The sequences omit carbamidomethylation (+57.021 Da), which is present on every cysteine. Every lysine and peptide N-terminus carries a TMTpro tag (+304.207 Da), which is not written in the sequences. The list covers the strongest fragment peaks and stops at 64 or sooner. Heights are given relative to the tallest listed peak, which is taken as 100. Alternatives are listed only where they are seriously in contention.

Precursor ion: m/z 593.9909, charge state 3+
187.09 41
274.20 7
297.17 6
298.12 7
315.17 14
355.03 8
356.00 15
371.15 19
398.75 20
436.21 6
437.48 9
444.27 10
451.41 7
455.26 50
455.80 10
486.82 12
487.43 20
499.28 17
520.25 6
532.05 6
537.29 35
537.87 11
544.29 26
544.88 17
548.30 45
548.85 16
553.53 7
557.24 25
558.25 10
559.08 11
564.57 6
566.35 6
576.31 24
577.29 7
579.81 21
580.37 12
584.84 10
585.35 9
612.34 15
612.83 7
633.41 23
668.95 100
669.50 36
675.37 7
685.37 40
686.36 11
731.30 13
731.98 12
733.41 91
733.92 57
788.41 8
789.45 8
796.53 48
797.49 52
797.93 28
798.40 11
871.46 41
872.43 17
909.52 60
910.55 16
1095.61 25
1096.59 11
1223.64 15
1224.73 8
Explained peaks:
- 187.09: y2 +PA
- 315.17: y3 +Q
- 444.27: y4 +E
- 557.24: y5 +L
- 685.37: y6 +Q
- 871.46: y7 +W
- 633.41: b4
- 796.53: b5 +Y
- 398.75: b5++
- 909.52: b6 +L
- 455.26: b6++
- 1095.61: b7 +W
- 548.30: b7++
- 1223.64: b8 +Q
- 612.34: b8++
- 668.95: b9++ +L
- 733.41: b10++ +E
- 797.49: b11++ +Q
- 297.17: y3-H2O
- 298.12: y3-NH3
- 544.29: b3-H2O
- 788.41: b11-H2O++
- 558.25: y5 isotope
- 686.36: y6 isotope
- 872.43: y7 isotope
- 910.55: b6 isotope
- 1096.59: b7 isotope
- 1224.73: b8 isotope
Potential peptides:
1. GLSAYLWQLEQPA | 0.99
PTMs: only the fixed ones
Monoisotopic mass: 1778.9528 Da
Mass error: -1.1 ppm
Bonds covered: 8 of 12
Neutral mass: 1778.951 Da
Order not shown by the fragments: G1-A4, P12-A13

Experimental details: Sample species: Streptomyces formicae. Conditions of this sample: material: whole-cell biomass; medium: SFM agar; time: 5 days growth. enzyme=trypsin. Fragment spectra were generated by CID and measured on Orbitrap Eclipse. Fragment tolerance: 0.5 m/z.